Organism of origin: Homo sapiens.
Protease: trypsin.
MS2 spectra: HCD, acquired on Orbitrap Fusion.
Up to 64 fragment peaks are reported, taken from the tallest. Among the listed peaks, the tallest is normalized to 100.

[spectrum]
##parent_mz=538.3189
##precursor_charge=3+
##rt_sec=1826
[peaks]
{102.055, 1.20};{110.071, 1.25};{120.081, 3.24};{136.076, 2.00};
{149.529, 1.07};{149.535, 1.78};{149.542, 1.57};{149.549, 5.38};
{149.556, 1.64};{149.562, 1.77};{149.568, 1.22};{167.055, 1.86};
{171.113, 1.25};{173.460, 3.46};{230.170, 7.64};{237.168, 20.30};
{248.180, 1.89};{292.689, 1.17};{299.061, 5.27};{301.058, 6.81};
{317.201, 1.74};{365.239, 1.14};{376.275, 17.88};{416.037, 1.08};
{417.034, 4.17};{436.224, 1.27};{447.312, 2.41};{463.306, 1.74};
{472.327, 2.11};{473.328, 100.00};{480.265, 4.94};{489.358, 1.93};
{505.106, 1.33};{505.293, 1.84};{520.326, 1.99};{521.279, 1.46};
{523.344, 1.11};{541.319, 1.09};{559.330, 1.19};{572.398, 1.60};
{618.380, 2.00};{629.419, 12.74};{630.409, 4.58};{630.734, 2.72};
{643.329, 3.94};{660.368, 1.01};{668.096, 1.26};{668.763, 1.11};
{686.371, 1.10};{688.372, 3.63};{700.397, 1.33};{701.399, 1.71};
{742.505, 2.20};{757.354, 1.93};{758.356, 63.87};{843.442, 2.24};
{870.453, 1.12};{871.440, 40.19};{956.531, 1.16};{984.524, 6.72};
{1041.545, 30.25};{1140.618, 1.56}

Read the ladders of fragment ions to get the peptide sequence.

The precursor ion at m/z 538.3189 carries charge 3+, so its neutral mass is 1611.935 Da.

y ions: C-terminus first, starting mass water plus a proton (19.018):
y1 376.275: +357.257 = K(+229.16)
y2 473.328: +97.053 = P
y3 572.398: +99.070 = V
y4 629.419: +57.021 = G
y5 742.505: +113.086 = L/I
Intact peptide (MH+) less the final y ion: 870.44 = a gap, not read here

b ladder, starting at 1.007 for a proton, read from the N-terminus:
b1 317.201: +316.194 = S with the terminal +229.16
b2 480.265: +163.064 = Y
b3 643.329: +163.064 = Y
b4 758.356: +115.027 = D
b5 871.440: +113.084 = L/I
b6 984.524: +113.084 = L/I
b7 1041.545: +57.021 = G
b8 1140.618: +99.073 = V
Gap between the last b ion and the whole peptide (MH+, less water): 454.31 = a gap, perhaps K(+229.16) + P

Spectrum assigned to [TMT6plex]-SYYDILGVPK[TMT6plex] (calc. 1611.928 Da). The masses do not tell L from I, so that choice is not read from the ladders.

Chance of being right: 99%
Labelled peaks: 136.076 (immonium Y); 171.113 (LG internal); 230.170 (intact tag); 237.168 (y2(2+)); 317.201 (b1); 376.275 (y1); 473.328 (y2); 480.265 (b2); 572.398 (y3); 629.419 (y4); 643.329 (b3); 742.505 (y5); 758.356 (b4); 843.442 (a5); 871.440 (b5); 956.531 (a6); 984.524 (b6); 1041.545 (b7); 1140.618 (b8)